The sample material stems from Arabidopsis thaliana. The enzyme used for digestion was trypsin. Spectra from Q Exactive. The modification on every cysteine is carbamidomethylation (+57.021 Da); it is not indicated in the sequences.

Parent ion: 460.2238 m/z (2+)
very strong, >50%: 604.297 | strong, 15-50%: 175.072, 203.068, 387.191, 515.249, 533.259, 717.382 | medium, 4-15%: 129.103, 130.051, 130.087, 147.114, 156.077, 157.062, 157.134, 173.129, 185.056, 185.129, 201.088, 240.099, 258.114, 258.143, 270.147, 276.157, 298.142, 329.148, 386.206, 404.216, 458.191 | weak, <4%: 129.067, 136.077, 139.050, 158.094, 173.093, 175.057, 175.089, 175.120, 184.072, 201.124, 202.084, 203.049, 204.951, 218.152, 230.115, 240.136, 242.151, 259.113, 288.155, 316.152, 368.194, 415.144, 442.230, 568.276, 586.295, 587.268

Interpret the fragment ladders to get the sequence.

Precursor at m/z 460.2238 and 2+, hence neutral mass 918.433 Da.

y series from the C-terminal end, starting value H2O + H+ (19.018):
y1 147.114: +128.096 = K
y2 276.157: +129.043 = E
y3 404.216: +128.059 = Q
y4 533.259: +129.043 = E
y5 604.297: +71.038 = A
y6 717.382: +113.085 = L/I
Difference between MH+ and the last y ion: 202.06 = possibly A + M, or D + S

In the b series, reading runs from the N-terminus and begins at a proton (1.007):
b2 203.068: +202.061 = possibly A + M, or D + S
b3 316.152: +113.084 = L/I
b4 387.191: +71.039 = A

The steps fix (202.061 Da)LAEQEK, where a mass stands for residues that they leave open. Any L could be I.

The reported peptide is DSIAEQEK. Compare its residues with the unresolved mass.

202.061: DS, 202.059 by calculation
The whole peptide comes to 918.429 Da, against 918.433 measured.

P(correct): 99%
Peaks accounted for:
ion	m/z
y1-H2O+	129.103
y1-NH3+	130.087
y1+	147.114
int IA-CO	157.134
int AE-CO	173.093
int SI-CO	173.129
a2+	175.072
b2-H2O+	185.056
int IA	185.129
int AE	201.088
int SI	201.124
b2+	203.068
y2-H2O+	258.143
y2+	276.157
a3+	288.155
b3-H2O+	298.142
b3+	316.152
int AEQ	329.148
y3-H2O+	386.206
b4+	387.191
y3+	404.216
int IAEQ	442.230
int AEQE	458.191
y4-H2O+	515.249
y4+	533.259
y5-NH3+	587.268
y5+	604.297
y6+	717.382